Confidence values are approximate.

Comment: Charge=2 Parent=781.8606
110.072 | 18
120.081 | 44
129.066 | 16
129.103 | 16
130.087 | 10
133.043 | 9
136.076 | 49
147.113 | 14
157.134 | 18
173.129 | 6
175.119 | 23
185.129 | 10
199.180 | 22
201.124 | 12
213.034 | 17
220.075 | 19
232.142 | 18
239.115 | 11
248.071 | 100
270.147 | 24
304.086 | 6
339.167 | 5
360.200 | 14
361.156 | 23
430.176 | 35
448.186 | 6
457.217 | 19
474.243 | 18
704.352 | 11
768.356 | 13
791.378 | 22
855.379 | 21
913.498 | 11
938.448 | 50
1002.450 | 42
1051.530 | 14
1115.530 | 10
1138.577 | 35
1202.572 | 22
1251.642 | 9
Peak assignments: y1 +R (175.119) | y2 +G (232.142) | y3 +Q (360.200) | y4 +N (474.243) | y6 +FM[Oxidation] (768.356) | y7 +S (855.379) | y8 +F (1002.450) | y9 +I (1115.530) | y10 +S (1202.572) | b2 +SC[Carbamidomethyl] (248.071) | b3 +I (361.156) | b4 +S (448.186) | y4-NH3 (457.217) | y6-CH4SO (704.352) | y7-CH4SO (791.378) | y8-CH4SO (938.448) | y9-CH4SO (1051.530) | b4-H2O (430.176) | a2 (220.075) | IS-CO internal (173.129) | IS internal (201.124) | imm F (120.081) | imm C(cam) (133.043)
Candidate: SC[Carbamidomethyl]ISIFSFM[Oxidation]NQGR 99%
Modified residues: carbamidomethylation on C2 and oxidation on M9 | Precursor error: +3.1 ppm | Intensity explained: 65% | Backbone bonds with an ion: 10 of 12 | From protein: Scleritin (I1VRM5) | Termini: one end was not made by the enzyme

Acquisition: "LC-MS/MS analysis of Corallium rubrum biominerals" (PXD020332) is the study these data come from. The sample was sourced from Corallium rubrum. The study characterises the proteins of the organic matrix of the two calcite biominerals of the Mediterranean red coral, the axial skeleton and the sclerites, to understand octocoral biomineralization and its evolution. Pooled axial skeleton and sclerite material was decalcified and split into acid-soluble and acid-insoluble organic matrix fractions, each analysed once by LC-MS/MS. Sample conditions: material: sclerites; extract: insoluble organic matrix (acetic acid insoluble); setting: aquarium-cultured colonies, 18 °C seawater. The digest was prepared with trypsin. Mass spectrometer used: Q Exactive HF.